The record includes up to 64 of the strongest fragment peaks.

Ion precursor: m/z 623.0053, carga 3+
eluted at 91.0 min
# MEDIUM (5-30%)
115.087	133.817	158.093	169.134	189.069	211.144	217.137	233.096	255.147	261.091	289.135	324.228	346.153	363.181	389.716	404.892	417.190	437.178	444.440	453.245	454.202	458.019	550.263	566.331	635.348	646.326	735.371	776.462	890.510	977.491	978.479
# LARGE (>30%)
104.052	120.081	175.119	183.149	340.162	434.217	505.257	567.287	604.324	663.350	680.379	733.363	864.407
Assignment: NPQNLLPIIMEVAAGMR
Assignment confidence: 99%
Precursor error: +4.6 ppm; Matched intensity: 86%; Backbone bonds with an ion: 12 of 16; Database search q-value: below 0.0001; From protein: UDP-glucose 4-epimerase (HMPREF9195_00895, A0AA87TFC4)
Annotated peaks: 104.052 -> immonium M | 158.093 -> y1-NH3 | 175.119 -> y1 | 183.149 -> internal LP-CO | 189.069 -> internal GM | 211.144 -> internal LP | 233.096 -> internal ME-CO | 261.091 -> internal ME | 289.135 -> y2-NH3 | 324.228 -> internal LLP | 340.162 -> b3 | 346.153 -> y3-NH3 | 363.181 -> y3 | 417.190 -> y4-NH3 | 434.217 -> y4 | 437.178 -> b4-NH3 | 453.245 -> internal PQNL | 454.202 -> b4 | 505.257 -> y5 | 550.263 -> b5-NH3 | 566.331 -> internal PQNLL | 567.287 -> b5 | 604.324 -> y6 | 663.350 -> b6-NH3 | 680.379 -> b6 | 733.363 -> y7 | 864.407 -> y8 | 890.510 -> b8 | 977.491 -> y9

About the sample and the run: Protein digestion was performed with trypsin. Data acquired on Q Exactive.